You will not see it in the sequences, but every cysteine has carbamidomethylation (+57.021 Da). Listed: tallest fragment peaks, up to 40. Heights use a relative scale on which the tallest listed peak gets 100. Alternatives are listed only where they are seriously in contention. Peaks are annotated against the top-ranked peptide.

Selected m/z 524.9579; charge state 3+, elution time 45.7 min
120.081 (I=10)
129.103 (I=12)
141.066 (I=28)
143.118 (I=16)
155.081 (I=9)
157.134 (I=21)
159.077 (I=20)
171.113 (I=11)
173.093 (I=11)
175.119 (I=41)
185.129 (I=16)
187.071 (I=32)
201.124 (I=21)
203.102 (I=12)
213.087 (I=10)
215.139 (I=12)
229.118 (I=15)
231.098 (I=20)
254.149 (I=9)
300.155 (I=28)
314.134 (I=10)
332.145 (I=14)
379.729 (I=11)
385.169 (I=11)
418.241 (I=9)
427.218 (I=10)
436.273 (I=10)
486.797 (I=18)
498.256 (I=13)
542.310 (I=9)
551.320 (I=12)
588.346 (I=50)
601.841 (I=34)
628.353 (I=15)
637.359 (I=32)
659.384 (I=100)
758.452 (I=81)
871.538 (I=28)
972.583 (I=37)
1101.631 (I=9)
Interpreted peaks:
659.384  y6
758.452  y7
588.346  y5
175.119  y1
972.583  y9
601.841  y11++
187.071  b2
637.359  y12++
300.155  b3
871.538  y8
157.134  internal-IA-CO
201.124  internal-DI-CO
231.098  internal-TE
159.077  a2
486.797  y9++
185.129  internal-IA
143.118  internal-VA-CO
628.353  y12-H2O++
229.118  internal-DI
332.145  internal-TET
203.102  internal-TE-CO
551.320  y10++
215.139  internal-TL
171.113  internal-VA
173.093  internal-AT
379.729  y7++
213.087  internal-TE-H2O
314.134  internal-TET-H2O
436.273  y8++
155.081  internal-AT-H2O
1101.631  y10
418.241  y3
542.310  y10-H2O++
Best match: ADIATETLVAGLKDR (99%)
Formula: C67H117N19O24
Monoisotopic mass: 1571.8519 Da
Mass error: -0.0 ppm
Intensity explained: 89%
Backbone bonds with an ion: 11 of 14
Organism: Frankia alni
Order not shown by the fragments: A1-D2, G11-L12, K13-D14

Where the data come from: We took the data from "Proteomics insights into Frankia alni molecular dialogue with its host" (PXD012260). The biological source of the sample is Frankia alni ACN14a. Digestion: trypsin. Instrument: Q Exactive.